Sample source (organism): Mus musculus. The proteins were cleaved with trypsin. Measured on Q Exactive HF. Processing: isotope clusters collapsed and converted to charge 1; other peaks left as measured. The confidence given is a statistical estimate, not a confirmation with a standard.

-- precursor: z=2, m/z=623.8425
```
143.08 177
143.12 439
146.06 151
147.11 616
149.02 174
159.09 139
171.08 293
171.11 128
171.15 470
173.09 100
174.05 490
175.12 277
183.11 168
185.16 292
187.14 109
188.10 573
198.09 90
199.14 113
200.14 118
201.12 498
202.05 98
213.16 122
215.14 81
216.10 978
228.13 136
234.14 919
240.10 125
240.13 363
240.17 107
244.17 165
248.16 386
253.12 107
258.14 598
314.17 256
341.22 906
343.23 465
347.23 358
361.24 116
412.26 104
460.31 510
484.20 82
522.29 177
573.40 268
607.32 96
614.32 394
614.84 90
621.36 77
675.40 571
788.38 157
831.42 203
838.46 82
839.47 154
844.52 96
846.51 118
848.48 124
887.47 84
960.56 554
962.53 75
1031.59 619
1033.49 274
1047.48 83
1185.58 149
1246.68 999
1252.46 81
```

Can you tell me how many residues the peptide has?
Length: 11 residues.

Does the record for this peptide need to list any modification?
No, none.

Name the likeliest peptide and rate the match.
NTANSWLIISK, 99%

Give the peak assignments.
ion	m/z
y1	147.11
Imm-W	159.09
a2	188.10
b2-H2O	198.09
b2	216.10
y2	234.14
y3	347.23
y4	460.31
y5	573.40
precursor-H2O^2+	614.84
y7	846.51
y8	960.56
y9	1031.59
precursor	1246.68

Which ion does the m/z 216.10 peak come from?
m/z 216.10 is labelled b2, which refers to the first 2 residues (NT), charge 1+.

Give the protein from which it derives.
E3 ubiquitin-protein ligase TRIM21 (Trim21, Q62191), residues 298 to 308.

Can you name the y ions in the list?
y1, y2, y3, y4, y5, y7, y8 and y9.